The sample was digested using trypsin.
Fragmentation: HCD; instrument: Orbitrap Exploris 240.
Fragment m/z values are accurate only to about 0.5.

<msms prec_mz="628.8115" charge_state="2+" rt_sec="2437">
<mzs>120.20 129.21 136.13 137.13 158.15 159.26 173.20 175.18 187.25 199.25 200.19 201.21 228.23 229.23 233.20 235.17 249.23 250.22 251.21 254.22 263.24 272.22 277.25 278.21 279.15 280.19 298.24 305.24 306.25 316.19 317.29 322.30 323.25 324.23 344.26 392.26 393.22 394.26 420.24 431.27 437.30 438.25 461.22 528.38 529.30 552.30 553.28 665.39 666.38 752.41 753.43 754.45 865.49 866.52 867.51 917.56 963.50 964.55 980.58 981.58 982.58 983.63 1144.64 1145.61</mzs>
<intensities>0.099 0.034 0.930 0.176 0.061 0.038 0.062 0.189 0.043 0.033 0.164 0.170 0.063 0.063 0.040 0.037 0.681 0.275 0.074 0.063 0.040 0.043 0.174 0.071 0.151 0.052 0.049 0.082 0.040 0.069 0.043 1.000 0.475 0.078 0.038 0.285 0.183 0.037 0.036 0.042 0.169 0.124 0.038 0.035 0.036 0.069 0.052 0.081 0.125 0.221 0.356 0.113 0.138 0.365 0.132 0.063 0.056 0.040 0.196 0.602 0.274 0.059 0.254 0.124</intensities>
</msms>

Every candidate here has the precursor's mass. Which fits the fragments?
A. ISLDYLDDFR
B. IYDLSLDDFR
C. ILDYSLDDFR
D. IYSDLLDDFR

Candidate B, IYDLSLDDFR.

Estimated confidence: almost certain
Annotation: 120.20 imm F; 136.13 imm Y; 158.15 y1-NH3+; 175.18 y1+; 249.23 a2+; 277.25 b2+; 305.24 y2-NH3+; 322.30 y2+; 392.26 b3+; 420.24 y3-NH3+; 437.30 y3+; 552.30 y4+; 665.39 y5+; 752.41 y6+; 865.49 y7+; 917.56 b8-H2O+; 963.50 y8-NH3+; 964.55 y8-NH3+ isotope; 980.58 y8+